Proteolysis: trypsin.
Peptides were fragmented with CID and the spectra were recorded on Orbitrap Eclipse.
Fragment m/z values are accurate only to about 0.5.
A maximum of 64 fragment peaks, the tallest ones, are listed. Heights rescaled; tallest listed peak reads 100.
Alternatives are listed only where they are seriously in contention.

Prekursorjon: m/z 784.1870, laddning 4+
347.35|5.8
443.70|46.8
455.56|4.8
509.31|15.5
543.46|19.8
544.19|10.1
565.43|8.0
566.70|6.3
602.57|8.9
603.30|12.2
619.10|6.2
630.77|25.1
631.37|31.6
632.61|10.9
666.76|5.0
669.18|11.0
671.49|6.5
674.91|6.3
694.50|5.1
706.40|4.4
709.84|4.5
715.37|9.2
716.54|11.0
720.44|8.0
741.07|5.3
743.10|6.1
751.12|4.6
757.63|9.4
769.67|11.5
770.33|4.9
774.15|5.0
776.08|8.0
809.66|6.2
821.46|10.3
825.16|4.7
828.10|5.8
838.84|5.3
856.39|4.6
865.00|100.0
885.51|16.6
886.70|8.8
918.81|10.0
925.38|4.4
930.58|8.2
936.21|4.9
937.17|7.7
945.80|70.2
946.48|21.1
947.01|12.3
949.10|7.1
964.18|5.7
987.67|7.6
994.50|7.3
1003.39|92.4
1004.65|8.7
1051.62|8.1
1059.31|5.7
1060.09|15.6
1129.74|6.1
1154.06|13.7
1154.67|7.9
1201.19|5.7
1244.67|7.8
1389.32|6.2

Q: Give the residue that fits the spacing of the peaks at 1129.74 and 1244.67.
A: The gap amounts to 114.93; the matching residue is aspartate (D) at residue mass 115.03.

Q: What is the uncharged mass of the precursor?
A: 3132.719 Da, from (m/z − 1.00728) × 4.

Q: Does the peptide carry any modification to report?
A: Yes, record a TMTpro tag on the N-terminus and a TMTpro tag on K13.

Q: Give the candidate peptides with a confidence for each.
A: (tmtpro)-LAILLGMLDPVEK(tmtpro)DDNNMPVTAR
Conf.: secure

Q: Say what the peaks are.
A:
* 347.35 = y(3)
* 443.70 = b(6)++
* 543.46 = y(5)
* 565.43 = y(12)+++ or b(8)++
* 602.57 = b(3)
* 630.77 = y(14)+++
* 669.18 = y(15)+++
* 715.37 = b(4)
* 769.67 = y(18)+++
* 770.33 = y(7)-H2O
* 885.51 = b(6) or y(8)-NH3
* 945.80 = y(14)++
* 1003.39 = y(15)++
* 1129.74 = b(8)
* 1154.06 = y(18)++
* 1244.67 = b(9)